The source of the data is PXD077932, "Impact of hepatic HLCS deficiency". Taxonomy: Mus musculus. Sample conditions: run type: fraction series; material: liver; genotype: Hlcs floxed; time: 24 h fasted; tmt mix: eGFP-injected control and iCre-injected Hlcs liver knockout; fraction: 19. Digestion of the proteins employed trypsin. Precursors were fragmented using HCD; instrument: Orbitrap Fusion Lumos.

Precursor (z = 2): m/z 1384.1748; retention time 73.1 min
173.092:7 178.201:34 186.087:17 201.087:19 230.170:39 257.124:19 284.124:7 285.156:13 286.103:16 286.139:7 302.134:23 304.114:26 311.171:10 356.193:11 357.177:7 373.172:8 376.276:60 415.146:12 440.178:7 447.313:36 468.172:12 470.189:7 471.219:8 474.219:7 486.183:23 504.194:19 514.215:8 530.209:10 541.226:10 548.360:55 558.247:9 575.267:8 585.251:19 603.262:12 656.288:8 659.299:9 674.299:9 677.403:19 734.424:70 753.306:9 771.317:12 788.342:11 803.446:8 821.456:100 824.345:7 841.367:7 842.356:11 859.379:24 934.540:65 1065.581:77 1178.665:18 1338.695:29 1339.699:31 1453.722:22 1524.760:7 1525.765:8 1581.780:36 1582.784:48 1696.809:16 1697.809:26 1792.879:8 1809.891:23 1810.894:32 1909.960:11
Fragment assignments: 376.276 y1, 447.313 y2, 548.360 y3, 677.403 y4, 734.424 y5, 821.456 y6, 934.540 y7, 1065.581 y8, 1178.665 y9, 1338.695 y10, 1453.722 y11, 1524.760 y12, 1581.780 y13, 1696.809 y14, 1809.891 y15, 201.087 b2, 302.134 b3, 504.194 b5, 603.262 b6, 674.299 b7, 788.342 b8, 859.379 b9, 803.446 y6-H2O, 1792.879 y15-NH3, 284.124 b3-H2O, 486.183 b5-H2O, 585.251 b6-H2O, 656.288 b7-H2O, 771.317 b8-NH3, 841.367 b9-H2O, 842.356 b9-NH3, 173.092 a2, 575.267 a6, 186.087 internal-AN, 257.124 internal-ANA, 285.156 internal-VAN, 286.103 internal-TSD-H2O, 286.139 internal-DVA, 304.114 internal-TSD, 356.193 internal-VANA, 357.177 internal-LDGA, 373.172 internal-SDVA, 230.170 tag ion, 1339.699 y10 isotope, 1525.765 y12 isotope, 1582.784 y13 isotope, 1697.809 y14 isotope, 1810.894 y15 isotope
Proposed peptide: AETSDVANAVLDGADC(cam)IMLSGETAK(tmt)
Conf.: 0.99
PTMs: carbamidomethylation on C16 and a TMT 6/10/11-plex tag on K25
Formula: C111[13C]4H192N29[15N]O44S2
Calculated monoisotopic mass: 2766.3255 Da
Error: +3.5 ppm
Matched intensity: 87%
Bond coverage: 22 of 24
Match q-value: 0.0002
Organism: Mus musculus
Measured neutral mass: 2766.335 Da
Order not fixed by the main ion series: A1-E2, S4-D5